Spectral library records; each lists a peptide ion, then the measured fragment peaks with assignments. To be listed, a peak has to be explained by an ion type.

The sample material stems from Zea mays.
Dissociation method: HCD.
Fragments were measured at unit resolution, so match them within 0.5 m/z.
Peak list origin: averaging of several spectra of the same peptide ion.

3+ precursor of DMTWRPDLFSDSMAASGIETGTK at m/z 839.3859
(147.17 m/z, 22) (y_1)
(406.30 m/z, 44) (y_4)
(535.38 m/z, 28) (y_5)
(648.52 m/z, 18) (y_6)
(690.37 m/z, 36) (b_5)
(705.49 m/z, 66) (y_7)
(706.55 m/z, 17) (y_7+i)
(717.57 m/z, 36) (b_12-H2O^2)
(726.58 m/z, 33) (b_12^2)
(770.47 m/z, 15) (b_6-NH3)
(792.49 m/z, 100) (y_8)
(845.56 m/z, 17) (y_9-H2O)
(863.55 m/z, 95) (y_9)
(864.50 m/z, 31) (y_9+i)
(902.48 m/z, 33) (b_7)
(916.55 m/z, 22) (y_10-H2O)
(934.57 m/z, 91) (y_10)
(935.60 m/z, 37) (y_10+i)
(991.69 m/z, 19) (b_18^2)
(1015.52 m/z, 49) (b_8)
(1016.62 m/z, 25) (b_8+i)
(1065.61 m/z, 22) (y_11)
(1162.61 m/z, 42) (b_9)
(1163.63 m/z, 28) (b_9+i)
(1249.64 m/z, 19) (b_10)
(1250.68 m/z, 11) (b_10+i)
(1364.67 m/z, 26) (b_11)
(1365.73 m/z, 16) (b_11+i)
(1433.71 m/z, 29) (b_12-H2O)
(1434.74 m/z, 20) (b_12-H2O+i)
(1451.77 m/z, 28) (b_12)
(1452.70 m/z, 15) (b_12+i)
Confidence: firm